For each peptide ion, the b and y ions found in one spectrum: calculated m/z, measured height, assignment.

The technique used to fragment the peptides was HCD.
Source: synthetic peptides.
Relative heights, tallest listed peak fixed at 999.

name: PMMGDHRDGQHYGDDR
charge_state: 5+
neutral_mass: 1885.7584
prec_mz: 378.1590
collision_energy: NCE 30
mass: [175.119, 229.101, 290.146, 313.132, 360.141, 381.662, 405.173, 417.162, 452.533, 462.194, 474.202, 499.203, 509.882, 532.189, 553.562, 563.232, 609.766, 625.258, 678.295, 762.317, 764.320]
intensity: [500, 180, 999, 20, 10, 120, 160, 20, 200, 799, 30, 20, 140, 50, 70, 80, 20, 480, 90, 60, 100]
label: ["y1", "b2", "y2", "y5++", "b3", "y6++", "y3", "b4", "y11+++", "y4", "y8++", "b9++", "y13+++", "b5", "y14+++", "b10++", "y10++", "y5", "y11++", "y6", "y13++"]

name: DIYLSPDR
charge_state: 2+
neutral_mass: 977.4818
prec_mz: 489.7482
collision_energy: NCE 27
mass: [175.119, 229.118, 375.693, 387.199, 392.182, 474.231, 505.266, 587.315, 592.298, 750.378]
intensity: [110, 490, 70, 210, 260, 969, 20, 639, 20, 999]
label: ["y1", "b2", "y6++", "y3", "b3", "y4", "b4", "y5", "b5", "y6"]

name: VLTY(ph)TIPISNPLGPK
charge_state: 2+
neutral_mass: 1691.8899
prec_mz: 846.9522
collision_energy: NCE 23
mass: [213.160, 244.166, 301.187, 314.207, 511.324, 557.237, 625.367, 658.285, 712.399, 740.876, 771.369, 797.418, 825.483, 922.536, 981.506, 1035.620, 1136.667, 1379.697, 1480.745]
intensity: [20, 10, 20, 20, 30, 30, 20, 80, 60, 90, 150, 20, 20, 999, 10, 70, 70, 20, 20]
label: ["b2", "y2", "y3", "b3", "y5", "b4", "y6", "b5", "y7", "y13++", "b6", "y14++", "y8", "y9", "b8", "y10", "y11", "y12", "y13"]

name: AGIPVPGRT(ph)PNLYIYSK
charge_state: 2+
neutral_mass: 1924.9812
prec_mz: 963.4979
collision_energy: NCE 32
mass: [147.113, 234.145, 242.150, 339.203, 397.208, 438.271, 510.292, 627.324, 673.356, 708.855, 744.866, 748.446, 786.440, 842.927, 899.469, 929.460, 997.535, 1140.556, 1253.640, 1416.703, 1488.725, 1529.788, 1692.851]
intensity: [170, 689, 180, 240, 999, 230, 400, 60, 270, 150, 709, 90, 70, 609, 150, 210, 599, 100, 140, 260, 290, 150, 90]
label: ["y1", "y2", "b3", "b4", "y3", "b5", "y4", "b12++", "y5", "b13++", "y12++", "b8", "y6", "y14++", "y15++", "b9", "y8", "b11", "b12", "b13", "y12", "b14", "b15"]

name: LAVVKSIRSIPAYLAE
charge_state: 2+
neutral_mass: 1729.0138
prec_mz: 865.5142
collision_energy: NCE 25
mass: [185.128, 219.098, 284.197, 383.265, 495.245, 618.395, 663.335, 699.927, 723.919, 756.469, 791.988, 1067.693, 1219.668, 1235.783, 1347.763, 1398.847]
intensity: [200, 133, 333, 133, 67, 200, 666, 932, 67, 999, 799, 733, 200, 67, 133, 200]
label: ["b2", "y2", "b3", "b4", "y4", "b12++", "y6", "b13++", "y13++", "b14++", "b15++", "b10", "y11", "b12", "y12", "b13"]

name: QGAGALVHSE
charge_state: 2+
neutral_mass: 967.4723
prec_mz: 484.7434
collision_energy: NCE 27
mass: [148.060, 186.087, 235.092, 257.124, 292.656, 314.146, 328.174, 356.685, 367.701, 372.151, 392.203, 411.217, 471.220, 584.304, 655.341, 712.362, 783.400, 821.426, 840.421]
intensity: [859, 180, 200, 190, 40, 30, 50, 60, 60, 839, 110, 240, 639, 999, 340, 659, 310, 160, 250]
label: ["y1", "b2", "y2", "b3", "y5++", "b4", "y6++", "y7++", "b8++", "y3", "y8++", "b9++", "y4", "y5", "y6", "y7", "y8", "b9", "y9"]

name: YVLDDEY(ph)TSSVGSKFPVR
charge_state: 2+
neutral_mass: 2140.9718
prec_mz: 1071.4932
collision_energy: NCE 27
mass: [175.119, 263.139, 371.240, 491.250, 518.309, 606.277, 646.404, 733.436, 735.320, 768.858, 790.457, 826.372, 883.885, 889.525, 940.427, 976.557, 978.349, 989.962, 1063.589, 1164.637, 1407.667, 1536.709]
intensity: [120, 270, 460, 60, 290, 120, 70, 80, 70, 170, 529, 410, 430, 130, 999, 110, 90, 140, 150, 240, 110, 110]
label: ["y1", "b2", "y3", "b4", "y4", "b5", "y5", "y6", "b6", "y13++", "y7", "y14++", "y15++", "y8", "y16++", "y9", "b7", "y17++", "y10", "y11", "y12", "y13"]

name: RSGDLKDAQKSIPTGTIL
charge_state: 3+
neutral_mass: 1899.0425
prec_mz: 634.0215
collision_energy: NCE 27
mass: [132.102, 245.186, 329.188, 386.701, 416.189, 422.220, 486.249, 529.273, 550.296, 593.812, 601.356, 622.348, 650.354, 657.368, 686.396, 698.881, 742.938, 749.405, 772.395, 777.915, 828.439, 884.981, 971.490, 1243.689, 1299.702]
intensity: [70, 220, 10, 30, 140, 30, 30, 50, 60, 30, 130, 40, 290, 30, 30, 20, 20, 60, 50, 90, 999, 150, 20, 10, 20]
label: ["y1", "y2", "b6++", "b7++", "b4", "b8++", "b9++", "b5", "b10++", "b11++", "y6", "y12++", "b12++", "b6", "y13++", "b13++", "y14++", "b14++", "b7", "b15++", "b16++", "b17++", "b9", "y12", "b12"]

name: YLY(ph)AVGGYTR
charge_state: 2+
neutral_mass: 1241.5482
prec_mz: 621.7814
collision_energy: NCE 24
mass: [175.119, 276.167, 277.155, 439.230, 483.708, 496.251, 520.184, 540.250, 553.273, 591.221, 652.341, 690.290, 723.378, 747.311, 966.408, 967.396, 1079.492]
intensity: [40, 50, 310, 30, 10, 140, 340, 290, 789, 350, 280, 230, 350, 40, 999, 220, 50]
label: ["y1", "y2", "b2", "y3", "y8++", "y4", "b3", "y9++", "y5", "b4", "y6", "b5", "y7", "b6", "y8", "b8", "y9"]

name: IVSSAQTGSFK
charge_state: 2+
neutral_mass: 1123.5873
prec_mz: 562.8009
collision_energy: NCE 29
mass: [213.160, 300.192, 381.213, 438.235, 456.725, 506.259, 539.282, 667.341, 738.378, 825.410, 912.442, 1011.511]
intensity: [300, 30, 10, 30, 20, 20, 40, 50, 60, 100, 999, 80]
label: ["b2", "b3", "y3", "y4", "y9++", "y10++", "y5", "y6", "y7", "y8", "y9", "y10"]